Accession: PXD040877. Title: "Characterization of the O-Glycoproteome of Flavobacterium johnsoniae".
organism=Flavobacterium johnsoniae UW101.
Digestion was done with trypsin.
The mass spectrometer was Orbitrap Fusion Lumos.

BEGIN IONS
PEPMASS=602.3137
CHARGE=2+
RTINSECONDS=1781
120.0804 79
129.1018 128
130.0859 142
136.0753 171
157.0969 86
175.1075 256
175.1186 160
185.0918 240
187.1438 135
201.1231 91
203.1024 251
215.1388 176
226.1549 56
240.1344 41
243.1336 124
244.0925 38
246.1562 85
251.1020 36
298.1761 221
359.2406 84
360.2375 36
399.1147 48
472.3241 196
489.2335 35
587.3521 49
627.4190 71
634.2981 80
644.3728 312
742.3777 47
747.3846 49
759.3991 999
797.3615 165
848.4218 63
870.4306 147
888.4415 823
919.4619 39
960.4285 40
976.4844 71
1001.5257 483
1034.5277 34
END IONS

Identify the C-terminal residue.
It is arginine (R).

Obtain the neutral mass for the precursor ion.
With 1.00728 as the proton mass, (m/z − 1.00728) × 2 = 1202.613 Da.

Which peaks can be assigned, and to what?
y1 175.1186 | y2 246.1562 | y3 359.2406 | y4 472.3241 | y5 587.3521 | y6 644.3728 | y7 759.3991 | y8 888.4415 | y9 1001.5257 | b2 203.1024 | y7-17 742.3777 | y8-18 870.4306 | b2-18 185.0918 | b3-18 298.1761 | a2 175.1075 | int TL-28 187.1438 | int TL 215.1388 | int LE 243.1336

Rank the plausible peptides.
TTLEN[Deamidated]GDIIAR - 99%

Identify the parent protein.
T9SS C-terminal target domain-containing protein (Fjoh_3818, A5FD96), residues 262 to 272.

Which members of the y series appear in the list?
y1, y2, y3, y4, y5, y6, y7, y8 and y9.